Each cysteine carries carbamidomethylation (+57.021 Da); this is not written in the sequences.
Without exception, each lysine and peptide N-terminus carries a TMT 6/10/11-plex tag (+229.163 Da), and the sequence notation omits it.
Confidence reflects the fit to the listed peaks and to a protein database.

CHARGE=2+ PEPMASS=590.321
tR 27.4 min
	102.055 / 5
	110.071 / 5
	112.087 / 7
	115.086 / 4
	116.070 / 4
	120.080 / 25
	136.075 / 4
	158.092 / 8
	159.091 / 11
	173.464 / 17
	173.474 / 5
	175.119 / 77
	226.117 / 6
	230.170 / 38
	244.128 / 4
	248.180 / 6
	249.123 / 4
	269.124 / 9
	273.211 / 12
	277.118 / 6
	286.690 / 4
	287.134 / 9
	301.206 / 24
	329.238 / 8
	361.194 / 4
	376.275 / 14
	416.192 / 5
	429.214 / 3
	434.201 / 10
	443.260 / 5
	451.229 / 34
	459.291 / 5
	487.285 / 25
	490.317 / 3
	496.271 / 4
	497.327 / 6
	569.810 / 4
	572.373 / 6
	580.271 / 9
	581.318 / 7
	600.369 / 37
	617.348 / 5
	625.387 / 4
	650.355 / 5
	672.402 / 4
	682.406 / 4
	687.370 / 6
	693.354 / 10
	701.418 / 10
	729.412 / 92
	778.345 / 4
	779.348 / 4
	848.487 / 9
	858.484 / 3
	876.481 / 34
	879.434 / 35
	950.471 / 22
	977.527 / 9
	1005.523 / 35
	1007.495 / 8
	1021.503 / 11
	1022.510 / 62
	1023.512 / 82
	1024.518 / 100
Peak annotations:
ion	m/z
y1 +R	175.119
y3 +FE	451.229
y4 +E	580.271
y5 +L	693.354
y6 +W	879.434
b1 +A	301.206
b2 +W	487.285
b3 +L	600.369
b4 +E	729.412
b5 +F	876.481
b6 +E	1005.523
y1-NH3	158.092
y2-NH3	287.134
y3-NH3	434.201
a1	273.211
a2	459.291
a3	572.373
a4	701.418
a5	848.487
a6	977.527
precursor-H2O²⁺	581.318
internal EF-CO	249.123
internal EF	277.118
internal WLE	429.214
imm E	102.055
imm R-NH3	112.087
imm F	120.080
imm W	159.091
intact tag	230.170
Sequence: AWLEFER
Reliability: very high, 99%
Modifications: only the fixed ones; Intensity explained: 57%; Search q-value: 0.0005; Taxon: Chaetomium thermophilum; Neutral mass: 1178.627 Da; Residues the ladder does not order: none

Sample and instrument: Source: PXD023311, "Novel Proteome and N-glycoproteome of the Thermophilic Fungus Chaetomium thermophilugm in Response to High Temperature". The sample was prepared from Thermochaetoides thermophila. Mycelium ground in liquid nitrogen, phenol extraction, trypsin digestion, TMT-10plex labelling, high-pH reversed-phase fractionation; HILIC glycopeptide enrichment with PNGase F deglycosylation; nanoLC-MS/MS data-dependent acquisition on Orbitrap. Conditions of this sample: strain: CGMCC 3.17990; material: mycelium; medium: CCM medium; time: 3 days growth; temperature: 30, 50 and 55 °C mixed in one TMT set; fraction: 2. Protease for the digest: trypsin. These are HCD spectra acquired on Q Exactive Plus.